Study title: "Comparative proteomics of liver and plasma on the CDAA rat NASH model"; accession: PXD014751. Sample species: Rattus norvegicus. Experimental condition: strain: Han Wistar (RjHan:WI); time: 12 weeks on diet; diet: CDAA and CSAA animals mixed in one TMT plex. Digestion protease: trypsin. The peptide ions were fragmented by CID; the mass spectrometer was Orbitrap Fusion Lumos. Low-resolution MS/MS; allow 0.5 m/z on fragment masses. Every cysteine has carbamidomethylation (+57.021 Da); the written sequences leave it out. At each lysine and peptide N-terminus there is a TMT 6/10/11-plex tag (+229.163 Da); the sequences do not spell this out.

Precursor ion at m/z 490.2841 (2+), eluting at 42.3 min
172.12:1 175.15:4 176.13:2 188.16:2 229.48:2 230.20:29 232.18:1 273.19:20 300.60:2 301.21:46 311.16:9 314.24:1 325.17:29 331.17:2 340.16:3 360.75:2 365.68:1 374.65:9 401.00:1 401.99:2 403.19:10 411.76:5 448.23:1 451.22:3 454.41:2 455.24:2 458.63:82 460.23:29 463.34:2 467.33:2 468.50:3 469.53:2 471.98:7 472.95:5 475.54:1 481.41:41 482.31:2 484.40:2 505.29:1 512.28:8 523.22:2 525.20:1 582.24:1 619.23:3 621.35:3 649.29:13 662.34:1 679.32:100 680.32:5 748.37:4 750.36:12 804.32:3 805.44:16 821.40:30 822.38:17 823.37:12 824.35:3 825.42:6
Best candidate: APGGHVGR
Probability: 99%
Mods: only the fixed ones; Error: -2.6 ppm; Cleavages seen: 5 of 7; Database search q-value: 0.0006; Observed mass: 978.554 Da
Peak annotations:
* 679.32 = y7
* 301.21 = b1
* 481.41 = p-H2O^2
* 325.17 = b5^2
* 273.19 = a1
* 805.44 = b7
* 649.29 = b5
* 403.19 = b7^2
* 374.65 = b6^2
* 512.28 = b4
* 680.32 = y7 iso1
* 748.37 = b6
* 175.15 = y1
* 451.22 = y4-NH3
* 340.16 = y7^2
* 621.35 = a5